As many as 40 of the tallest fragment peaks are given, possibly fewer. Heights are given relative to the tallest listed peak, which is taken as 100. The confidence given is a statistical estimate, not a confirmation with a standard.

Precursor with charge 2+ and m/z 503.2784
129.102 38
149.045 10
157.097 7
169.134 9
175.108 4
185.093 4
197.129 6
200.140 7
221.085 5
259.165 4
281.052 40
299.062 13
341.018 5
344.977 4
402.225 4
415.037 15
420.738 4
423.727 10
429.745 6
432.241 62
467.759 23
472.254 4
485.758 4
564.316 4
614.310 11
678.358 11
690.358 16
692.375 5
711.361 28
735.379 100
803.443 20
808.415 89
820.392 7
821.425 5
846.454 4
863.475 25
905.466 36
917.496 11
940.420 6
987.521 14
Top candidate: AAKGNLREF (prob. 99%)
Chemical formula: C44H72N14O13; Calculated monoisotopic mass: 1004.5403 Da; Matched intensity: 36%; Neutral mass: 1004.542 Da; Residues whose order the peaks leave open: L6-E8
Peak assignments: {"735.379": "y6", "432.241": "y7^2+", "863.475": "y7", "467.759": "y8^2+", "678.358": "y5", "423.727": "y7-17^2+", "420.738": "b8^2+", "564.316": "y4", "846.454": "y7-17"}

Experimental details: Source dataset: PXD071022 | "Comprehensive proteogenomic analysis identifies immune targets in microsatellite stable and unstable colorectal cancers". organism=Homo sapiens. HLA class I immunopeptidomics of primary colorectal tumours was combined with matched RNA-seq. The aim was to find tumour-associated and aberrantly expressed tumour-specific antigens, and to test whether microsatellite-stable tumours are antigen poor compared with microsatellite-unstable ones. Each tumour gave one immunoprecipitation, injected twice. Sample conditions: material: primary tumor tissue (colon); clinical group: colorectal adenocarcinoma; extract: HLA class I peptides (W6/32 immunoprecipitation). The peptides were analyzed without enzymatic digestion. Measurements were performed with Orbitrap Ascend as the instrument.